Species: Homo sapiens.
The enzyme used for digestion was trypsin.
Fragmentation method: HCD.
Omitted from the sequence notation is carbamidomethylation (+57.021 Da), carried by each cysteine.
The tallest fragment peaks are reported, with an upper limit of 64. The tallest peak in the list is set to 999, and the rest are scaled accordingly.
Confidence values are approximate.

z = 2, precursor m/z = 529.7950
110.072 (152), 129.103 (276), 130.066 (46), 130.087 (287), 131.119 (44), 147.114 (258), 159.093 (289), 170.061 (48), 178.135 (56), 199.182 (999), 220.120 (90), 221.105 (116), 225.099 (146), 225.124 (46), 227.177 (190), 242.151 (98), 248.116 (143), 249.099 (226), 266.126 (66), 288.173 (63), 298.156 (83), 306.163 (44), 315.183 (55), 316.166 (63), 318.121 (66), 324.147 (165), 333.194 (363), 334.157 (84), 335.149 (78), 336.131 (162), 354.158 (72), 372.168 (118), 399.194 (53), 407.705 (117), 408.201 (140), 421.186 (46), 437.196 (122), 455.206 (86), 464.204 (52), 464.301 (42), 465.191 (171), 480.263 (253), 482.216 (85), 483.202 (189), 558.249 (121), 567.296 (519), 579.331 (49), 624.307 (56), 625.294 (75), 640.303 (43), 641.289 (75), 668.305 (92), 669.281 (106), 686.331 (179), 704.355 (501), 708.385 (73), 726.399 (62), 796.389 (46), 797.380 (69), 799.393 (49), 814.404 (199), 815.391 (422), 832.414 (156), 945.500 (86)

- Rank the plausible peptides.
  - LLQHSFWK (99%)

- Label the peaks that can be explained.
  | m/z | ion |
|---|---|
| 147.11 | y1 |
| 333.19 | y2 |
| 480.26 | y3 |
| 567.30 | y4 |
| 704.36 | y5 |
| 832.41 | y6 |
| 945.50 | y7 |
| 227.18 | b2 |
| 579.33 | b5 |
| 726.40 | b6 |
| 129.10 | y1-H2O |
| 130.09 | y1-NH3 |
| 315.18 | y2-H2O |
| 316.17 | y2-NH3 |
| 814.40 | y6-H2O |
| 815.39 | y6-NH3 |
| 407.71 | y6-H2O^2 |
| 408.20 | y6-NH3^2 |
| 708.39 | b6-H2O |
| 199.18 | a2 |
| 225.10 | int HS |
| 242.15 | int LQ |
| 266.13 | int QH |
| 306.16 | int FW-CO |
| 334.16 | int FW |
| 354.16 | int HSF-H2O |
| 372.17 | int HSF |
| 421.19 | int SFW |
| 558.25 | int HSFW |
| 110.07 | imm H |
| 159.09 | imm W |